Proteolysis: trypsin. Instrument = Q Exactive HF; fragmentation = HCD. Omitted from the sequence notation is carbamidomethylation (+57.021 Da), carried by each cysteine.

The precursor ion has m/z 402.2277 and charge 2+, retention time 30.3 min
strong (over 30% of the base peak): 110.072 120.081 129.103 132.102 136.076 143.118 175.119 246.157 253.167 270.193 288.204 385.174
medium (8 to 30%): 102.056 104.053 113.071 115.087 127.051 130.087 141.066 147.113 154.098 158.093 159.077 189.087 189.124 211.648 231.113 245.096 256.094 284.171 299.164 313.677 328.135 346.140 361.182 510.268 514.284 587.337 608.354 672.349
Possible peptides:
1. LRPM[+15.9949]TGL (0.95)
Elemental formula: C34H62N10O10S
Calculated mass: 802.4371 Da
Precursor error: +4.6 ppm
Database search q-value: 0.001
Cleavage: one end was not made by the enzyme
Order taken from the database: L1-R2, P3-M4
Ion assignments:
253.167  b2-NH3
270.193  b2
132.102  y1
189.124  y2
299.164  b5-H2O²⁺
672.349  b6
514.284  b4
104.053  immonium M
608.354  b6-CH4SO